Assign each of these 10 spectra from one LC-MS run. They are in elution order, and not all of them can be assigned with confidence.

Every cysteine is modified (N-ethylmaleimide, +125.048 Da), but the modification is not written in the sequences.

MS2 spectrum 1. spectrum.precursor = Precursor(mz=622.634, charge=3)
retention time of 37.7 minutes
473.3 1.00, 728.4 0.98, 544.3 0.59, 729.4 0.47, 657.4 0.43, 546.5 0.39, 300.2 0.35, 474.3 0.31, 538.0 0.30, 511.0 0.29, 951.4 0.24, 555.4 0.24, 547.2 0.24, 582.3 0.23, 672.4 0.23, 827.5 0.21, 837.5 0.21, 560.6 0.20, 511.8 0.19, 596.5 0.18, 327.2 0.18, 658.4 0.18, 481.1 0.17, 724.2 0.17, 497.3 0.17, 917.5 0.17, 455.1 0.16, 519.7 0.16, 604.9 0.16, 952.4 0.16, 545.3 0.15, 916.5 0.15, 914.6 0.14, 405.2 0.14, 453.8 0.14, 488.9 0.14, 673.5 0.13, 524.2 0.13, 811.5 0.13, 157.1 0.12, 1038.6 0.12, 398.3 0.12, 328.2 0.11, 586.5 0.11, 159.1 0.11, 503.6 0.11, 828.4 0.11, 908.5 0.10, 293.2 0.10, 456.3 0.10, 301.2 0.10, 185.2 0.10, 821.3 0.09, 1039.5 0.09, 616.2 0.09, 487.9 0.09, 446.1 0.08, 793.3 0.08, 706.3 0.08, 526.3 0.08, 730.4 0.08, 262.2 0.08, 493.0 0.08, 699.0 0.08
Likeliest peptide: CHDKDINSVAIAPNDK at M+1
Chance of being right: 99%
Theoretical neutral mass: 1863.8785 Da
Source protein: Transducin beta-like protein 3 (TBL3, Q12788)
Taxon: Homo sapiens
Annotation: y2 (262.2), y4 (473.3), y4 13C (474.3), b8++ (519.7), y5-H2O (526.3), y5 (544.3), y5 13C (545.3), y15+++ (546.5), b10++ (604.9), y6 (657.4), y6 13C (658.4), b5-H2O (706.3), y7 (728.4), y7 13C (729.4), y8 (827.5), y8 13C (828.4), b6 (837.5), y9 (914.6), b7 (951.4), b7 13C (952.4), b8 (1038.6), b8 13C (1039.5)

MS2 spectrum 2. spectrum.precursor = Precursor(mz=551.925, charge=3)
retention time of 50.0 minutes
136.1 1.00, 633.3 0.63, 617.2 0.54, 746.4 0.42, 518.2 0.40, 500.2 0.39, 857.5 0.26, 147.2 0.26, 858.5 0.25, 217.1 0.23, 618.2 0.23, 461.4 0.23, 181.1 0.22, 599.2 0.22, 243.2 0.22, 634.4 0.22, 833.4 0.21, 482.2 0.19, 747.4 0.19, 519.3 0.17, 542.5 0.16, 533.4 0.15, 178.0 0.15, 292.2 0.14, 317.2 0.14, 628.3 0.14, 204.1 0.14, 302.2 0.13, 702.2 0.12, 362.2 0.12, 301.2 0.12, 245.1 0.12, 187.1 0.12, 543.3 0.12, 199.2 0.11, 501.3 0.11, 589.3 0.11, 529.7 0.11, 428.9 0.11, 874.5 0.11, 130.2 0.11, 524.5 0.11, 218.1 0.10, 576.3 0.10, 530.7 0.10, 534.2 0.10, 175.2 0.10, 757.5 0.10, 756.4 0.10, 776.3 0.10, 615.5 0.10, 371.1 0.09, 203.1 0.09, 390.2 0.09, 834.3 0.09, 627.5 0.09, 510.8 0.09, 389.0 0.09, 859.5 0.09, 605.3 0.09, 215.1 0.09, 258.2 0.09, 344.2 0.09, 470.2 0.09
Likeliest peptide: [+42.0106]-SGDSEVYQLGDVSQK
Chance of being right: 90%
Theoretical neutral mass: 1652.7530 Da
Source protein: Single-stranded DNA-binding protein, mitochondrial (SSBP1, Q04837)
Taxon: Homo sapiens
Annotation: imm Y (136.1), y1 (147.2), b2 (187.1), y2-NH3 (258.2), b3 (302.2), y3-H2O (344.2), y3 (362.2), b4-H2O (371.1), y4 (461.4), b5-H2O (500.2), b5-H2O 13C (501.3), b5 (518.2), y5 (576.3), b6-H2O (599.2), b6 (617.2), b6 13C (618.2), y6 (633.3), y6 13C (634.4), y7 (746.4), y7 13C (747.4), y8 (874.5)

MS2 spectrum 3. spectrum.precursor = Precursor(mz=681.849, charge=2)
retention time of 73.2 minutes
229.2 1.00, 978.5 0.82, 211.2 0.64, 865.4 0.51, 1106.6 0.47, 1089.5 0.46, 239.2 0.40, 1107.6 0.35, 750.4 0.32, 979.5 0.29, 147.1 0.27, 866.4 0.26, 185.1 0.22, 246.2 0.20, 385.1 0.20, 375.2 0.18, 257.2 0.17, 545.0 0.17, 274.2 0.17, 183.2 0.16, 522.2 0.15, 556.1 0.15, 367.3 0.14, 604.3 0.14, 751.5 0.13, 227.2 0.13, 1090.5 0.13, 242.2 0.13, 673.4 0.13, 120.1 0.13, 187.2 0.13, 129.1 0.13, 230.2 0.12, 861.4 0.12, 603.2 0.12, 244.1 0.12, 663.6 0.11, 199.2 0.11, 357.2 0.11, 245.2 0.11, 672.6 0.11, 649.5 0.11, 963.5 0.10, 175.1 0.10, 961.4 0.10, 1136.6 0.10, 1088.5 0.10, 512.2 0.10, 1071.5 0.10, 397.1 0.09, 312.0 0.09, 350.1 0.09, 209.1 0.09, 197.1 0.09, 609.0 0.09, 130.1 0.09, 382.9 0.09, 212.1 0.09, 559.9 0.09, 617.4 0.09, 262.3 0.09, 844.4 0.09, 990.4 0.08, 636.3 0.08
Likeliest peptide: [+42.0106]-TLQLDNNFEVK
Chance of being right: 80%
Annotation: imm F (120.1), y1-H2O (129.1), y1 (147.1), a2 (229.2), b2-H2O (239.2), y2 (246.2), b2 (257.2), a3 or y3-H2O (357.2), b3-H2O (367.3), y3 (375.2), b3 (385.1), y4 (522.2), y5 (636.3), y6 (750.4), y6 13C (751.5), y7 (865.4), y7 13C (866.4), y8 (978.5), y8 13C (979.5), y9-NH3 or a9 (1089.5), y9 (1106.6), y9 13C (1107.6)

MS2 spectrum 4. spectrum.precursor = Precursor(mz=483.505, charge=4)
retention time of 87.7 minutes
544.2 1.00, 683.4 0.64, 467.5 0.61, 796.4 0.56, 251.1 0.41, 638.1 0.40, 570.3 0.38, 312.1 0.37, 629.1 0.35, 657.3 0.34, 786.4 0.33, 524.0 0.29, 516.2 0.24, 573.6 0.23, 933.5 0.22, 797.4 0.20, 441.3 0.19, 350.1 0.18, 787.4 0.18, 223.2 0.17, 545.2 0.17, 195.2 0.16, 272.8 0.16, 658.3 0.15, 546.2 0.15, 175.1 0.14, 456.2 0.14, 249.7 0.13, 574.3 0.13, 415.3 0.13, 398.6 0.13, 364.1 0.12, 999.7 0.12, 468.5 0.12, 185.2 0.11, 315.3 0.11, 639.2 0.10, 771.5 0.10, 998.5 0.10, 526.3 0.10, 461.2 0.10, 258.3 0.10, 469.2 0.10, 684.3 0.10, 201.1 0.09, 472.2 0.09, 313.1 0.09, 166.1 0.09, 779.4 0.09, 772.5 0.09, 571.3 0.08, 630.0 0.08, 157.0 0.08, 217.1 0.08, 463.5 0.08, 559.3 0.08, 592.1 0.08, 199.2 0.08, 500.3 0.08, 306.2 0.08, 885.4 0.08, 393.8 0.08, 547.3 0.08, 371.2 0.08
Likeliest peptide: [+42.0106]-TRDELEVIHLIEEHR
Chance of being right: 75%
Annotation: y1 (175.1), b4++ (272.8), y2 (312.1), b6++ (393.8), b3 (415.3), y3 (441.3), y7++ (467.5), a4 (516.2), y8++ (524.0), b4-H2O (526.3), b4 (544.2), b4 13C (545.2), b9-H2O++ (559.3), y4 (570.3), y4 13C (571.3), y9++ (573.6), y10++ (638.1), b5 (657.3), b5 13C (658.3), y5 (683.4), y5 13C (684.3), y6-NH3 (779.4), b6 (786.4), b6 13C (787.4), y6 (796.4), y6 13C (797.4), b7 (885.4), y7 (933.5), b8 (998.5)

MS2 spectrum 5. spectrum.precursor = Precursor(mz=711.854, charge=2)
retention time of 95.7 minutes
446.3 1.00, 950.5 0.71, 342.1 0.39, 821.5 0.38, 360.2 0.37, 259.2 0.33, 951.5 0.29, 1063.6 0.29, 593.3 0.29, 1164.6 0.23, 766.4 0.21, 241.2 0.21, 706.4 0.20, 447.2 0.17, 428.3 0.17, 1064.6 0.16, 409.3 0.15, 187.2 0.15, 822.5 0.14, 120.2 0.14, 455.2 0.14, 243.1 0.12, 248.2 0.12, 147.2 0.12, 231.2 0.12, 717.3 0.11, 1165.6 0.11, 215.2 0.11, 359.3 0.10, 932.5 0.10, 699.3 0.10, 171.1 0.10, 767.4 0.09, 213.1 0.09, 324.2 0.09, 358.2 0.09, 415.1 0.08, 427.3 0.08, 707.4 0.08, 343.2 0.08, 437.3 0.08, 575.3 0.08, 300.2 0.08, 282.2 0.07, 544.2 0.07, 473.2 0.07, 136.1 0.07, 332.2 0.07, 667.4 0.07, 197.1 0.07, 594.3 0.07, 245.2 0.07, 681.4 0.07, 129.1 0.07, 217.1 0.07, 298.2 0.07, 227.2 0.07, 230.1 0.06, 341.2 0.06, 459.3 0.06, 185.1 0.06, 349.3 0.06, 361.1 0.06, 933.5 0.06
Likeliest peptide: [+42.0106]-TDTLEDLFPTTK
Chance of being right: 85%
Theoretical neutral mass: 1421.6926 Da
Source protein: X-ray repair cross-complementing protein 5 (XRCC5, P13010)
Taxon: Homo sapiens
Annotation: imm F (120.2), y1-H2O (129.1), y1 (147.2), y2-H2O (230.1), a2 or y2-NH3 (231.2), b2-H2O (241.2), y2 (248.2), b2 (259.2), b3-H2O (342.1), y3 (349.3), b3 (360.2), b3 13C (361.1), y4-H2O (428.3), y4 (446.3), y4 13C (447.2), b4-H2O (455.2), b4 (473.2), y5-H2O (575.3), y5 (593.3), y5 13C (594.3), b6-H2O (699.3), y6 (706.4), y6 13C (707.4), b6 (717.3), y7 (821.5), y7 13C (822.5), y8-H2O (932.5), y8 (950.5), y8 13C (951.5), y9 (1063.6), y9 13C (1064.6), y10 (1164.6), y10 13C (1165.6)

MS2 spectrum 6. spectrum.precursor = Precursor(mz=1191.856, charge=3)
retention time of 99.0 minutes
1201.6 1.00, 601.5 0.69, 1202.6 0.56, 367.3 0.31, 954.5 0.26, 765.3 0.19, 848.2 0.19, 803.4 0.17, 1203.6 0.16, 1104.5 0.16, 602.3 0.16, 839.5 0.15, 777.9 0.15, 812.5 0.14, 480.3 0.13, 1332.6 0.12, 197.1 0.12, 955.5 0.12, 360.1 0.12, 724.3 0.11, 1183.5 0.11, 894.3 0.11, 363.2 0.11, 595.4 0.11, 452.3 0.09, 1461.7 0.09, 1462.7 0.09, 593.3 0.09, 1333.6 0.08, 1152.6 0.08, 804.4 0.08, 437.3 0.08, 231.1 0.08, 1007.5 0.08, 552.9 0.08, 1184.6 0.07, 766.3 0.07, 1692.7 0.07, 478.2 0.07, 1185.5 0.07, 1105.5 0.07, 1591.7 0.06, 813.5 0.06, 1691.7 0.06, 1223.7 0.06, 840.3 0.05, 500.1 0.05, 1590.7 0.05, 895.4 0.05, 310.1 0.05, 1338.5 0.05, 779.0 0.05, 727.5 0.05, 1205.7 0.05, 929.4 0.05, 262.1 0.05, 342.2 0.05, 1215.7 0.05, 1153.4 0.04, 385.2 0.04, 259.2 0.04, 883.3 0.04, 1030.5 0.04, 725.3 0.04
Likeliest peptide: [+26.0157]-LGLGIDEDDPTADDTSAAVTEEMPPLEGDDDTSR
Chance of being right: 90%
Theoretical neutral mass: 3572.5472 Da
Source protein: Heat shock protein HSP 90-alpha (HSP90AA1, P07900)
Taxon: Homo sapiens
Annotation: b2 (197.1), y2 (262.1), b3 (310.1), y3 (363.2), b4 (367.3), a5 (452.3), y4 (478.2), b5 (480.3), y10++ (552.9), y5 (593.3), b6 (595.4), y11++ (601.5), b7 (724.3), b7 13C (725.3), y7 (765.3), y7 13C (766.3), b15++ (777.9), b8 (839.5), b8 13C (840.3), b17-H2O++ (848.2), y8 (894.3), y8 13C (895.4), b9 (954.5), b9 13C (955.5), y9 (1007.5), y10 (1104.5), y10 13C (1105.5), b11 (1152.6), b11 13C (1153.4), y11-H2O (1183.5), y11 (1201.6), y11 13C (1202.6), b12-H2O (1205.7), b12 (1223.7), y12 (1332.6), y12 13C (1333.6), y13 (1461.7), y13 13C (1462.7), y14 (1590.7), y14 13C (1591.7), y15 (1691.7), y15 13C (1692.7)

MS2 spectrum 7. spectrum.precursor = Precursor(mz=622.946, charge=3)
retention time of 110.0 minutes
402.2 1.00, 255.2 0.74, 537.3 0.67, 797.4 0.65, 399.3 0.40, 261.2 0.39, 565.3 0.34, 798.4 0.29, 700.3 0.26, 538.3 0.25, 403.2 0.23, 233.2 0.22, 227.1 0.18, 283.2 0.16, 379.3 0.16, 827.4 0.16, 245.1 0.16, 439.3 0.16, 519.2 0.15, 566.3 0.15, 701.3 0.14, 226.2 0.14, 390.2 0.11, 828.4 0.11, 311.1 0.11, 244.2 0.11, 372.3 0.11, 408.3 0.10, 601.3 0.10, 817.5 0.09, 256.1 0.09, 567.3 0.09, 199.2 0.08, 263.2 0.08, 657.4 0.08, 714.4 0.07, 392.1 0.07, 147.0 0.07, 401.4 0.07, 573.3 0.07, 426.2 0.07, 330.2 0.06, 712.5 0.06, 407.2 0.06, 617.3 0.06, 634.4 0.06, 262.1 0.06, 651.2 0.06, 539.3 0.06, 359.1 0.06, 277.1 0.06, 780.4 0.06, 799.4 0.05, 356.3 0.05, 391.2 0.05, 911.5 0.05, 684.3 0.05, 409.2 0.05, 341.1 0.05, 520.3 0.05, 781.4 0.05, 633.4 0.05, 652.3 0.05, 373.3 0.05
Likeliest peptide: [+26.0157]-IDFYFDENPYFENK
Chance of being right: 90%
Theoretical neutral mass: 1865.8148 Da
Annotation: y1 (147.0), a2 (227.1), y2-NH3 (244.2), b2 (255.2), y2 (261.2), b4++ (283.2), y3-H2O (372.3), y3 (390.2), y6++ (399.3), b3 (402.2), b3 13C (403.2), y4-H2O (519.2), y4 (537.3), y4 13C (538.3), b4 (565.3), b4 13C (566.3), y5 (700.3), y5 13C (701.3), b5 (712.5), y6-NH3 (780.4), y6 (797.4), y6 13C (798.4), b6 (827.4), y7 (911.5)

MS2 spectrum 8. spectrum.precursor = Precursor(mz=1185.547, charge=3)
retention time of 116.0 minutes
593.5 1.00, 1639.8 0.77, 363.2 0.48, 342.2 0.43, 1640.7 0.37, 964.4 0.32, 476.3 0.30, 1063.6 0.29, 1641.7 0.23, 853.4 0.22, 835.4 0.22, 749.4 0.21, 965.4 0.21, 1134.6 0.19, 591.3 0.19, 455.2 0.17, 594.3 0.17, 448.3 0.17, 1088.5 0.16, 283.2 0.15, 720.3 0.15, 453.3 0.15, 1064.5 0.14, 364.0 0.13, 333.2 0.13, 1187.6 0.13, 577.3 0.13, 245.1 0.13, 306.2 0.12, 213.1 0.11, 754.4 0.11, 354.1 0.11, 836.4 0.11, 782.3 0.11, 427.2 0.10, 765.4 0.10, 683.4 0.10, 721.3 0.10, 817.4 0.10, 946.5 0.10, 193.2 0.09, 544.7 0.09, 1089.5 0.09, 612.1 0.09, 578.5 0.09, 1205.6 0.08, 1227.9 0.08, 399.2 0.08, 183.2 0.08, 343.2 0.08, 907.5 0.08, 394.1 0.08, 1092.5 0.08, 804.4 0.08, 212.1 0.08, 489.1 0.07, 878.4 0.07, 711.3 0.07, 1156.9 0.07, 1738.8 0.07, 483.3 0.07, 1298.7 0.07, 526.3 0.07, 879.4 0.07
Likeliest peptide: none found

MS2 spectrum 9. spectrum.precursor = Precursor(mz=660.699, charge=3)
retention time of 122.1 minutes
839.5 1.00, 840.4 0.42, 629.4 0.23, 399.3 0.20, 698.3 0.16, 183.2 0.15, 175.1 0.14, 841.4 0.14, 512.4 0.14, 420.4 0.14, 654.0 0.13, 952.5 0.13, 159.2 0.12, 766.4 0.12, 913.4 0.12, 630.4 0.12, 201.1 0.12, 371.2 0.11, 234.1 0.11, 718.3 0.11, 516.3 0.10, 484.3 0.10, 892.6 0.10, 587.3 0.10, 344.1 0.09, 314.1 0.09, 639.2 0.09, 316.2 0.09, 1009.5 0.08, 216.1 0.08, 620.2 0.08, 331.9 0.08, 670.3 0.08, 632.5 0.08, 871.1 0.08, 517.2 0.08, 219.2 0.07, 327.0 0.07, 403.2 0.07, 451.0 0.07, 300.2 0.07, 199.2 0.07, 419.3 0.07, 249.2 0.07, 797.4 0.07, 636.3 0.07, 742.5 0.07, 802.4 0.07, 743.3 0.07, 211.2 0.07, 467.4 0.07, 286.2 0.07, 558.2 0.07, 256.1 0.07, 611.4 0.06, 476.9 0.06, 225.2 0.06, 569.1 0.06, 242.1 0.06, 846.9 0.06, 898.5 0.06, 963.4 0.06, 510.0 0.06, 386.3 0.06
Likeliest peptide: LADVLWNSQIPLLICR at M+1
Chance of being right: 99%
Theoretical neutral mass: 1978.0710 Da
Annotation: imm W (159.2), y1 (175.1), b3 (300.2), b4 (399.3), y2 (403.2), y6++ (420.4), y7++ (476.9), a5 (484.3), b5 (512.4), y3 (516.3), y4 (629.4), y4 13C (630.4), b6 (698.3), y5 (742.5), y6 (839.5), y6 13C (840.4), y7 (952.5)

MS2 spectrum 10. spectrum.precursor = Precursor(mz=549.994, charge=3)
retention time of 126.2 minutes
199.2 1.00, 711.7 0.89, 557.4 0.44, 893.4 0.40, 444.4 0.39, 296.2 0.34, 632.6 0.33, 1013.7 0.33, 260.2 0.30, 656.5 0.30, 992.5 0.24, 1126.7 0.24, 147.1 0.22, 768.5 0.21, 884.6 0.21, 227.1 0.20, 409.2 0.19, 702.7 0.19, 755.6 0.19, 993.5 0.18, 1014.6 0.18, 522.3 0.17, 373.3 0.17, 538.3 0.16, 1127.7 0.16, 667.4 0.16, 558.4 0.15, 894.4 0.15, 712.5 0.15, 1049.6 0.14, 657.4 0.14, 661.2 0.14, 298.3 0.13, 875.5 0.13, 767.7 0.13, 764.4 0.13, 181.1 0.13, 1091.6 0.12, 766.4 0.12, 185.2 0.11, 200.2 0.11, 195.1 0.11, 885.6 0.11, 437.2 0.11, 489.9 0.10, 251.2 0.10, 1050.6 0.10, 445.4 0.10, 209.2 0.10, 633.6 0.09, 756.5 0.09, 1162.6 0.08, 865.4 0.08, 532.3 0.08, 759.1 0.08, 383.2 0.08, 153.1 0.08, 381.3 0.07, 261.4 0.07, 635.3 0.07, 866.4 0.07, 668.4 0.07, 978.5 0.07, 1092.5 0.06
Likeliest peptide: [+42.0106]-ALTGHLEEVVLALLK
Chance of being right: 80%
Annotation: y1 (147.1), a2 (199.2), b2-H2O (209.2), b2 (227.1), y2 (260.2), y3 (373.3), y4 (444.4), y4 13C (445.4), b5 (522.3), y5 (557.4), y5 13C (558.4), y11++ (632.6), b6 (635.3), y6 (656.5), y6 13C (657.4), y12++ (661.2), y13++ (711.7), y7 (755.6), y7 13C (756.5), y14-H2O++ (759.1), b7 (764.4), y8 (884.6), y8 13C (885.6), b8 (893.4), b8 13C (894.4), b9 (992.5), b9 13C (993.5), y9 (1013.7), y9 13C (1014.6), b10 (1091.6), b10 13C (1092.5), y10 (1126.7), y10 13C (1127.7)

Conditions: Species listed for the study: Homo sapiens and Mus musculus. In situ TCA precipitation, lysis with NEM thiol blocking, acetone re-precipitation, in-gel trypsin digestion; C18 nanoLC 130-min gradient, Orbitrap Fusion Lumos with FAIMS (-40/-55/-70 V), DDA with HCD and ion-trap MS2. Recorded for this sample: extract: in-gel tryptic digest. Digestion enzyme: trypsin. Data were collected with HCD fragmentation on Orbitrap Fusion Lumos. Fragments were measured at unit resolution, so match them within 0.5 m/z.